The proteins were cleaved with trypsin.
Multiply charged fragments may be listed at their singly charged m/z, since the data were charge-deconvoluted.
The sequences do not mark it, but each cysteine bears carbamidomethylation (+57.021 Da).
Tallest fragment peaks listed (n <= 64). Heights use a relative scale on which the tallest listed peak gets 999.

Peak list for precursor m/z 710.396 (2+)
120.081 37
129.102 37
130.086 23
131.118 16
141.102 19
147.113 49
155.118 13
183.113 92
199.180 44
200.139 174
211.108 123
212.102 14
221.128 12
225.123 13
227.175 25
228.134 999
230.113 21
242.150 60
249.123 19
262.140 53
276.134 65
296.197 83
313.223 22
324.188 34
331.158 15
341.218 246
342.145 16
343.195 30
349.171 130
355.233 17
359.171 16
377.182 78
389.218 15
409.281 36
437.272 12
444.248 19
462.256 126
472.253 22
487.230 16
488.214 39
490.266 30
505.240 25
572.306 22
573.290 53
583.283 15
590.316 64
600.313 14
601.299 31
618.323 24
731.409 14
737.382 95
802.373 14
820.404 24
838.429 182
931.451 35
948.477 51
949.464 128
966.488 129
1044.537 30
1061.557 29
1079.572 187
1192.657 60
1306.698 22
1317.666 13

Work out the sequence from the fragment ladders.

Taking the precursor at m/z 710.396 with its charge of 2+, we get a neutral mass of 1418.777 Da.

Reading the y ions from the C-terminus, with water plus a proton (19.018) as the start:
y1 147.113: +128.095 = K
y2 262.140: +115.027 = D
y3 349.171: +87.031 = S
y4 462.256: +113.085 = L/I
y5 590.316: +128.060 = Q
y6 737.382: +147.066 = F
y7 838.429: +101.047 = T
y8 966.488: +128.059 = Q
y9 1079.572: +113.084 = L/I
y10 1192.657: +113.085 = L/I
y11 1306.698: +114.041 = N
Delta mass, final y ion to intact peptide (MH+): 113.09 = L/I

Starting from a proton (1.007), the b series reads from the N-terminus:
b2 228.134: +227.127 = a gap (could be A + R, or L/I + N, or Q + V, in either order)
b3 341.218: +113.084 = L/I

For the matched peptide, INILQTFQLSDK, the calculated mass is 1418.777 Da. The steps do not tell L from I, so the letters chosen there are not shown by the ladders.

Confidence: confident, 99%
Assigned peaks: F immonium 120.081, y1-H2O 129.102, y1-NH3 130.086, y1 147.113, int. IL-CO 199.180, a2 200.139, b2-NH3 211.108, int. QT-H2O 212.102, int. TF-CO 221.128, int. IL 227.175, b2 228.134, int. QT 230.113, int. LQ 242.150, int. TF 249.123, y2 262.140, int. FQ 276.134, a3 313.223, b3-NH3 324.188, y3-H2O 331.158, b3 341.218, int. LQT 343.195, y3 349.171, int. ILQ 355.233, int. QTF-H2O 359.171, int. QTF 377.182, int. FQL 389.218, b4-NH3 437.272, y4-H2O 444.248, y4 462.256, int. LQTF 490.266, int. QTFQ 505.240, y5-H2O 572.306, y5-NH3 573.290, y5 590.316, y6 737.382, y7 838.429, y8-H2O 948.477, y8-NH3 949.464, y8 966.488, y9-H2O 1061.557, y9 1079.572, y10 1192.657, y11 1306.698